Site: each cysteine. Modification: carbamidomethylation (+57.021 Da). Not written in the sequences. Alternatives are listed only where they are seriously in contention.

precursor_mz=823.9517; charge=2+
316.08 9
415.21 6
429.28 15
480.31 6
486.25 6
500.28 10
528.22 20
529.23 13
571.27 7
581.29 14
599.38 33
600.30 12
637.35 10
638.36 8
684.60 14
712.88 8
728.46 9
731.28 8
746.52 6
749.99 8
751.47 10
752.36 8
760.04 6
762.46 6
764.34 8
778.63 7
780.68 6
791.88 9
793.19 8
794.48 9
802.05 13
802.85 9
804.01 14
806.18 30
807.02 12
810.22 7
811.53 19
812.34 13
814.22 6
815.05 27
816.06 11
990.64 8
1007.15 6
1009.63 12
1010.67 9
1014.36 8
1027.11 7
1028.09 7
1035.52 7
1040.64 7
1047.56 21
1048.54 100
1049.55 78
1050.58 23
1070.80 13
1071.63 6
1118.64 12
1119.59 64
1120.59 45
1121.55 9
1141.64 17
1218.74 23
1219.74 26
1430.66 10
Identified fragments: [(1048.54, "y10"), (1049.55, "y10 13C"), (1119.59, "y11"), (1120.59, "y11 13C"), (599.38, "b6"), (815.05, "prec-18^2"), (1218.74, "y12"), (528.22, "b5"), (429.28, "b4"), (581.29, "b6-18"), (600.30, "b6 13C"), (1009.63, "b10"), (751.47, "y7"), (500.28, "a5"), (316.08, "b3"), (1010.67, "b10 13C"), (638.36, "y6"), (571.27, "a6"), (480.31, "y4"), (780.68, "y15^2")]
Assignment: SDIIVAPSILSAN[+0.9840]FAK
Est. probability: 95%
Molecular formula: C75H123N17O24; Error: -2.3 ppm; Share of listed intensity explained: 52%; Cleavages seen: 8 of 15; Neutral mass: 1645.889 Da; Residues whose order the peaks leave open: D2-I3, P7-I9, S11-A12, N13-K16

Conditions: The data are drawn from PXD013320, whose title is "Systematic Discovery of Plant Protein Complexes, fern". Taxonomy: Ceratopteris richardii. Sample details: run type: fraction series; material: frond extract; extract: native extract, size exclusion chromatography. Peptides were generated by digestion with trypsin. Measurements were performed with Orbitrap Fusion as the instrument. Fragments were measured at unit resolution, so match them within 0.5 m/z.